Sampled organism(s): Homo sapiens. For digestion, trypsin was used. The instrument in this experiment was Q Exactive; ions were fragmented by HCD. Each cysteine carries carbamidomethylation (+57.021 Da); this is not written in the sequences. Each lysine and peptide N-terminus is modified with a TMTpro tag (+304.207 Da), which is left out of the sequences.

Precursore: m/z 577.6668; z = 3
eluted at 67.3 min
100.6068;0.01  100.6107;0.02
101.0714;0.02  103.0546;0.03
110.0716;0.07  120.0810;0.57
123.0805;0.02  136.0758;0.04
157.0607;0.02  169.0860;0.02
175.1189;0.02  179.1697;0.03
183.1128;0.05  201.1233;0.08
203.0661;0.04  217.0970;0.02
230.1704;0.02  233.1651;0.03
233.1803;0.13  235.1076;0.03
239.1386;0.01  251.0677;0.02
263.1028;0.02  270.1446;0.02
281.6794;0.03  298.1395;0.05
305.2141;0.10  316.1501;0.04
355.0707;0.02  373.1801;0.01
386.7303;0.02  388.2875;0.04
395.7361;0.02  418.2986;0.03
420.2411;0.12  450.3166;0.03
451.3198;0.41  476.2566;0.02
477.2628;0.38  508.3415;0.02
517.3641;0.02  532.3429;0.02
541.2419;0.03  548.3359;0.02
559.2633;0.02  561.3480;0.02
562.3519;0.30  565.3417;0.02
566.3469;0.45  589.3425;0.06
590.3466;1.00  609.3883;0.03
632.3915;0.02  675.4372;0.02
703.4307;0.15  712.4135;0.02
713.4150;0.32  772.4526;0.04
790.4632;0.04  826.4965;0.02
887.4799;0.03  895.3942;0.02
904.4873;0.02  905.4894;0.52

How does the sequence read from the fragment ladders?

The precursor, m/z 577.6668 with charge state 3+, has neutral mass 1729.979 Da.

y series from the C-terminal end, starting value H2O + H+ (19.018):
y1 451.3198: +432.3020 = K(+304.21)
y2 566.3469: +115.0271 = D
y3 713.4150: +147.0681 = F
y4 826.4965: +113.0815 = L/I
Difference between MH+ and the last y ion: 904.49 = residues not identified by this step

Reading from the N-terminal end, the b series starts at a proton (1.007):
b1 420.2411: +419.2338 = D with the terminal +304.21
b2 477.2628: +57.0217 = G
b3 590.3466: +113.0838 = L/I
b4 703.4307: +113.0841 = L/I
b5 790.4632: +87.0325 = S
b6 905.4894: +115.0262 = D

We match the spectrum to DGIISDIFDK, calculated mass 1729.975 Da. The ladders do not distinguish L from I.

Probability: 0.99
Explained peaks:
m/z 120.0810: imm(F)
m/z 183.1128: int. IS-H2O
m/z 201.1233: int. IS
m/z 203.0661: int. SD
m/z 235.1076: int. FD-CO
m/z 263.1028: int. FD
m/z 298.1395: int. ISD-H2O
m/z 305.2141: whole tag
m/z 316.1501: int. ISD
m/z 420.2411: b1
m/z 451.3198: y1
m/z 477.2628: b2
m/z 548.3359: y2-H2O
m/z 562.3519: a3
m/z 566.3469: y2
m/z 590.3466: b3
m/z 675.4372: a4
m/z 703.4307: b4
m/z 713.4150: y3
m/z 772.4526: b5-H2O
m/z 790.4632: b5
m/z 826.4965: y4
m/z 887.4799: b6-H2O
m/z 905.4894: b6